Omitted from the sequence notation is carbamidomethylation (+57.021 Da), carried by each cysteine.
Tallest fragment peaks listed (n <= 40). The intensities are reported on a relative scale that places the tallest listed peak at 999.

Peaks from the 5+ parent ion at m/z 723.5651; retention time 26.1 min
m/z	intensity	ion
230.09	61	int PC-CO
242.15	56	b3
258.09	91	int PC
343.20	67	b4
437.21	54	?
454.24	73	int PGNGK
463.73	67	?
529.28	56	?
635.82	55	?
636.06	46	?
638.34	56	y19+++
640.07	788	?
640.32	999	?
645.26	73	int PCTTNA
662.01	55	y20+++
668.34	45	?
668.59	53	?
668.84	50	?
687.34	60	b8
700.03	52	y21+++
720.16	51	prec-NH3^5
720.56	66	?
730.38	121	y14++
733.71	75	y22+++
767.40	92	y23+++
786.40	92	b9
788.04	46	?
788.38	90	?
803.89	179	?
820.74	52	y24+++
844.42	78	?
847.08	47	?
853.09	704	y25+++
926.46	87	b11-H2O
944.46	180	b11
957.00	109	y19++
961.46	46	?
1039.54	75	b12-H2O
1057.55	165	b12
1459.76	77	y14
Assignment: GALTGGTEVSALPCTTNAPGNGKPVGSPHVVTSHQSK 90%
Modifications: only the fixed ones | Calculated mass: 3612.7955 Da | Mass error: -1.8 ppm | Matched intensity: 48% | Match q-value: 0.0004 | Observed mass: 3612.789 Da | Stretches of unproven order: G1-L3, G5-E8, S10-A11, P19-K23, P24-K37

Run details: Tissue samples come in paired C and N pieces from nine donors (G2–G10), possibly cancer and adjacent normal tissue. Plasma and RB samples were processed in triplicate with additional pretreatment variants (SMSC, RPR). Proteolytic enzyme: trypsin. The method of fragmentation was HCD.